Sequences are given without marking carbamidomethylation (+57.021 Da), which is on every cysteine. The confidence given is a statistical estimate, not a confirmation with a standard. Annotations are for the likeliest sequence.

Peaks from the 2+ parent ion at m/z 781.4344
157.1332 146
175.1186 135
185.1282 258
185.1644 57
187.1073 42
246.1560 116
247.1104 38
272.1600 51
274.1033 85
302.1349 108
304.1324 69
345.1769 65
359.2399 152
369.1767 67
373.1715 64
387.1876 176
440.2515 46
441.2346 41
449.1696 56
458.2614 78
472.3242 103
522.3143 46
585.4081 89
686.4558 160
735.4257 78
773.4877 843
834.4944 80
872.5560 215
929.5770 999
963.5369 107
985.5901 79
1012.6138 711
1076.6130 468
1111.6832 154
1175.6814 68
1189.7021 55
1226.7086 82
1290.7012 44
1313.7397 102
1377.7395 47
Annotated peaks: {"y1 +R": 175.1186, "y2 +A": 246.1560, "y3 +I": 359.2399, "y4 +I": 472.3242, "y5 +L": 585.4081, "y6 +T": 686.4558, "y7 +S": 773.4877, "y8 +V": 872.5560, "y9 +G": 929.5770, "y10 +M[+15.9949]": 1076.6130, "y11 +V": 1175.6814, "y12 +D": 1290.7012, "y13 +S": 1377.7395, "b2 +LA": 185.1282, "b3 +S": 272.1600, "b4 +D": 387.1876, "y10-CH4SO": 1012.6138, "y11-CH4SO": 1111.6832, "y12-CH4SO": 1226.7086, "y13-CH4SO": 1313.7397, "b4-H2O": 369.1767, "a2": 157.1332, "int(VS)": 187.1073, "int(VM[+15.9949])": 247.1104, "int(ASD)": 274.1033, "int(SDV)": 302.1349, "int(VM[+15.9949]G)": 304.1324, "int(GVST)": 345.1769, "int(ASDV)": 373.1715, "int(SDVM[+15.9949])": 449.1696}
Call: LASDVM[+15.9949]GVSTLIIAR
Reliability: very strong
Modifications: oxidation on M6; Error: -0.2 ppm; Bonds covered: 13 of 14; Taxon: Flavobacterium johnsoniae

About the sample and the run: Sampled organism(s): Flavobacterium johnsoniae UW101. Conditions of this sample: strain: UW101; extract: SDS-PAGE gel bands, trypsin digest. Proteolysis: trypsin. Acquired on Orbitrap Fusion Lumos.